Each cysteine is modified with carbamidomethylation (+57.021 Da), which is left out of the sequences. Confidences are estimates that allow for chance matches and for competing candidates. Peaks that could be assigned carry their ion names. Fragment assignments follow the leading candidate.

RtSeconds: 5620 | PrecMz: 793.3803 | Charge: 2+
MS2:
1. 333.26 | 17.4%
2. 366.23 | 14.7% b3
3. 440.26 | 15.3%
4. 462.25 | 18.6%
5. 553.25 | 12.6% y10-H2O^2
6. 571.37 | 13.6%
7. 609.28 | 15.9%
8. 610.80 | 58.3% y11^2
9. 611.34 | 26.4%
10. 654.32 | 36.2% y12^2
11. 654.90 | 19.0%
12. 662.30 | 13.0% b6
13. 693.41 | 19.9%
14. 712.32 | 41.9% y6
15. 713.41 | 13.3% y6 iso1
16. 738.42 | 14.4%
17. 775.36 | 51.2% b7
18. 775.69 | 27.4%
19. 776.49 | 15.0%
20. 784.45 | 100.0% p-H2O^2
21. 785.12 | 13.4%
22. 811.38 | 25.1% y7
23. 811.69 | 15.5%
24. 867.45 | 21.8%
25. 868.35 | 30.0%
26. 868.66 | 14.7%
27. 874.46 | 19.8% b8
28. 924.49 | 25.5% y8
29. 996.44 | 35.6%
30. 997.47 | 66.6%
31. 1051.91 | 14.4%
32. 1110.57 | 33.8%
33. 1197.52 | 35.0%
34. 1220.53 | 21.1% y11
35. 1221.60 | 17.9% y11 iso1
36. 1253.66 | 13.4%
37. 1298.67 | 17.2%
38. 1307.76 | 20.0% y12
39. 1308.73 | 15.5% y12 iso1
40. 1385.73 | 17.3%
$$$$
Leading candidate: FMSPQALVSDAEYK
Estimated confidence: highly likely, 90%
Next best: none
Modifications: none | Mass error: -2.1 ppm | Explained intensity: 48% | Cleavages seen: 5 of 13 | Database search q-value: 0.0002 | Source protein: Nucleotidyl transferase domain-containing protein (AB1Y20_008607, A0AB34ITQ4)

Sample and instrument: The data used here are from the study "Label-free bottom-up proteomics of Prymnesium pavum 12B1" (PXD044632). The sample is from Prymnesium parvum. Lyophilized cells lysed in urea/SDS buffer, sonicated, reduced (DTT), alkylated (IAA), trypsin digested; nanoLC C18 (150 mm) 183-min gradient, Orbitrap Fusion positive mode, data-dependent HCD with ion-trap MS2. Experimental condition: strain: 12B1; material: lyophilized cell pellet; extract: tryptic peptides (urea/SDS lysate). Protein cleavage by trypsin. Spectra were acquired by CID fragmentation; the instrument was Orbitrap Fusion. Fragment tolerance: 0.5 m/z.